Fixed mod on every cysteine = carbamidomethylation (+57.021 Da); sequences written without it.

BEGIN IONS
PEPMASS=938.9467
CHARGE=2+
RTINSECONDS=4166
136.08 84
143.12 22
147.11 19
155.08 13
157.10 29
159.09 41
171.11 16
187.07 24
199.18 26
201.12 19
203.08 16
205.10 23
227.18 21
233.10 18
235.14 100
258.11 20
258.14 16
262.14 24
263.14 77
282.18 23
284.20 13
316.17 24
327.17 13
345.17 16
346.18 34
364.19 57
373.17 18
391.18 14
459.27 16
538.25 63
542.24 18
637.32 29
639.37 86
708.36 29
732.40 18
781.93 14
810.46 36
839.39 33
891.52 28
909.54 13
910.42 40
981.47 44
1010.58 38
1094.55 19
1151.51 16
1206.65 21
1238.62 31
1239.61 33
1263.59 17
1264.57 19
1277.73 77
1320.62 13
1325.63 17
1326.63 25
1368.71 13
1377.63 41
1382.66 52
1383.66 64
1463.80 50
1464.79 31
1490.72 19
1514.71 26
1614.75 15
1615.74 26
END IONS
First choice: YVTMGSGSLAAMAVFEDK (high)
Modifications: none
Precursor error: +2.2 ppm
Matched intensity: 57%
Bond coverage: 15 of 17
Protein: Proteasome subunit beta type-7 (PSMB7, Q99436)
Observed mass: 1875.879 Da
Peak identities:
Y immonium: 136.08
int AV-CO: 143.12
y1: 147.11
int AV: 171.11
int VT: 201.12
int AM: 203.08
int TM-CO: 205.10
int TM: 233.10
a2: 235.14
int GSL: 258.14
y2: 262.14
b2: 263.14
int SGSL: 345.17
b3-H2O: 346.18
b3: 364.19
y3-H2O: 373.17
y3: 391.18
y4: 538.25
y5: 637.32
y6: 708.36
y7: 839.39
y8: 910.42
y9: 981.47
y10: 1094.55
b12-H2O: 1151.51
y12: 1238.62
y12 M+1: 1239.61
y13: 1325.63
y13 M+1: 1326.63
y14: 1382.66
y14 M+1: 1383.66
y16: 1614.75
b16: 1615.74

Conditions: Organism of origin: Homo sapiens. Conditions of this sample: strain: HCA2-hTert; material: primary fibroblasts; genotype: ATG7 knockout; treatment: heavy SILAC labeling (13C6 Arg, 13C6 Lys); time: 4 days of labeling; medium: SILAC MEM with 15% dialyzed FBS; setting: confluent quiescent culture. For these spectra the fragmentation method was HCD.